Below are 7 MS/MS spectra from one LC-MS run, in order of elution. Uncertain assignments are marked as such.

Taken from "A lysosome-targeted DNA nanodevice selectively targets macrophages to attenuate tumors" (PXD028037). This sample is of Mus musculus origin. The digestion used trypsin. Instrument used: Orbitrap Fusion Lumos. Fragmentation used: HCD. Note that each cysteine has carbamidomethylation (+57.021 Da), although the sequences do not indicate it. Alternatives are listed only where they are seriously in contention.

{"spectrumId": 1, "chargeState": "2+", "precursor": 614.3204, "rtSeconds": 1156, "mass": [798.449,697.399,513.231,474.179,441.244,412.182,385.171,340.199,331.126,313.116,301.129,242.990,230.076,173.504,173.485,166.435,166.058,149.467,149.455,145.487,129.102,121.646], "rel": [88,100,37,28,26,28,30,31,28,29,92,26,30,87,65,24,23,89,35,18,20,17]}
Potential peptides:
- KKSANSVHDEL 60%
- something else 40%
Peak annotations: 697.40 (b7-H2O) | 513.23 (y4)

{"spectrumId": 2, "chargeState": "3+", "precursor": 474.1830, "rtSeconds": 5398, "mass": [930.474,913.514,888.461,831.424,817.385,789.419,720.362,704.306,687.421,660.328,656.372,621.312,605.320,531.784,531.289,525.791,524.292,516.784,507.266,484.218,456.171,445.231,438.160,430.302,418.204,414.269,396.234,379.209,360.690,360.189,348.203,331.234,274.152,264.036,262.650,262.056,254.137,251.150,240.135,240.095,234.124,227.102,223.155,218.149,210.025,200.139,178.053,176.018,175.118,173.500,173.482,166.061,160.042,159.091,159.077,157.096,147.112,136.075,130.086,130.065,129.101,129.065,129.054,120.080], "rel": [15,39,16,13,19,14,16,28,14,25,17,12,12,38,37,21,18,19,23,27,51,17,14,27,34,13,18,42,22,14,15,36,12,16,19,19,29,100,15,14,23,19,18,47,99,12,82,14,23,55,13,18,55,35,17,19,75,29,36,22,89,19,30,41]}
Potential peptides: unassigned

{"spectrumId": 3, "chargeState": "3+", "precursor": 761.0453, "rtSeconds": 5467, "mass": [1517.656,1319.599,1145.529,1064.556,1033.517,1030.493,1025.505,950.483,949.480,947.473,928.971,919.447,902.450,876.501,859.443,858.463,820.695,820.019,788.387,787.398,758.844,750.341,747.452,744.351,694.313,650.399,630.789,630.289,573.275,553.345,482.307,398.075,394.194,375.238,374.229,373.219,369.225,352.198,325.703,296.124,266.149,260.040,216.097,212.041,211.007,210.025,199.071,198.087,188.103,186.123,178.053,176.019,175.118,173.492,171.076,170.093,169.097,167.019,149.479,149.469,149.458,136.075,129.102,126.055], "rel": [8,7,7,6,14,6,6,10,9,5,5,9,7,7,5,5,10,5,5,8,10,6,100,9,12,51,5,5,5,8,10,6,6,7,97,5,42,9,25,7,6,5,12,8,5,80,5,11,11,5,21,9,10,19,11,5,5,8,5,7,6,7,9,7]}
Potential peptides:
- QSPLQNHLEDNEEPPALPPR 90%
Explained intensity: 58% | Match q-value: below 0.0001
Peak annotations: 747.45 (y7) | 374.23 (y7²⁺) | 650.40 (y6) | 369.23 (y3) | 325.70 (y6²⁺) | 1033.52 (y18²⁺) | 216.10 (b2) | 694.31 (b12-H2O²⁺) | 188.10 (a2) | 198.09 (b2-H2O) | 175.12 (y1) | 482.31 (y4) | 919.45 (y16-H2O²⁺) | 352.20 (y3-NH3) | 1517.66 (b13-NH3) | 553.35 (y5) | 1145.53 (b10-NH3) | 296.12 (b3-NH3) | 876.50 (y8) | 1030.49 (b9-NH3) | 266.15 (int PPA) | 394.19 (b7-H2O²⁺) | 199.07 (b2-NH3) | 169.10 (int PA) | 630.79 (b11-NH3²⁺ M+1) | 630.29 (b11-NH3²⁺)

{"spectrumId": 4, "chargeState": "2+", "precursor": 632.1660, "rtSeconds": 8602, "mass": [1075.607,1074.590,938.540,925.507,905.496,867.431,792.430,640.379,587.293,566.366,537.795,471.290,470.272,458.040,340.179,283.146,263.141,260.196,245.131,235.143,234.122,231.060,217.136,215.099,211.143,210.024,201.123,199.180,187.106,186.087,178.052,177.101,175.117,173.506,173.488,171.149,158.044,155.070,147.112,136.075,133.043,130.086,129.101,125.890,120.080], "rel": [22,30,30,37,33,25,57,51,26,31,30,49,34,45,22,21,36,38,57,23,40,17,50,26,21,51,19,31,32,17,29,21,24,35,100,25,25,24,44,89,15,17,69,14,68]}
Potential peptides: no confident match

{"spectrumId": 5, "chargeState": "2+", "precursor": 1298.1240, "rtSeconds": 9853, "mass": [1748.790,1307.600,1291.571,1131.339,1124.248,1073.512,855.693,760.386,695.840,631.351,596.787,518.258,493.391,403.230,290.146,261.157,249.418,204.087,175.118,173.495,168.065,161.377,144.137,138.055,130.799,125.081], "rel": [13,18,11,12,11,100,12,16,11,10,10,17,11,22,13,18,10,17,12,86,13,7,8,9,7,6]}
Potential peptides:
- FLVENMLANQQSFPSEEIDLDR 90%
Explained intensity: 50% | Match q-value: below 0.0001
Peak annotations: 1073.51 (y9) | 403.23 (y3) | 261.16 (b2) | 1307.60 (y11) | 518.26 (y4) | 760.39 (y6) | 1748.79 (y15) | 290.15 (y2) | 175.12 (y1) | 631.35 (y5)

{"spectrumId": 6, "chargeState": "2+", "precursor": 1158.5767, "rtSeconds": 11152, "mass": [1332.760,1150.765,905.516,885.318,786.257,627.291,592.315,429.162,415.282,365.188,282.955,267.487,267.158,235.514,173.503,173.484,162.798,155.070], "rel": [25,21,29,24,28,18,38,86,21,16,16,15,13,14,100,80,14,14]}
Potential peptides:
- [Gln->pyro-Glu]-QDMPSEDVVSLQVSLINLAM[Oxidation]K 90%
Explained intensity: 39% | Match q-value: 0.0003
Peak annotations: 429.16 (int PSED) | 592.32 (y5) | 905.52 (y8) | 786.26 (b7) | 1332.76 (y12) | 365.19 (y3)

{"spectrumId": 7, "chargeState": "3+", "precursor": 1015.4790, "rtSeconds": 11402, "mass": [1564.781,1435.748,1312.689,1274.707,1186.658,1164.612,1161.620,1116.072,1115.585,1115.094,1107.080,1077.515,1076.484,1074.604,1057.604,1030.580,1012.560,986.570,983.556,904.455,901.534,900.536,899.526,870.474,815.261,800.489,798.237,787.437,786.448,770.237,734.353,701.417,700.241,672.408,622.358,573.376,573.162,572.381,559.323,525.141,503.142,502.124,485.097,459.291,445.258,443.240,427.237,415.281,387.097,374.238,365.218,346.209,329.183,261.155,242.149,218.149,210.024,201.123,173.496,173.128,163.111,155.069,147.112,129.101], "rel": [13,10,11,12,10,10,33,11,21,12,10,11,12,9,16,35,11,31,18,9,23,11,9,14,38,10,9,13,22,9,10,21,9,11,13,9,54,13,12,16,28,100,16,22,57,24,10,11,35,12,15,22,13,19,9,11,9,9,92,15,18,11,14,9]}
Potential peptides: no peptide assigned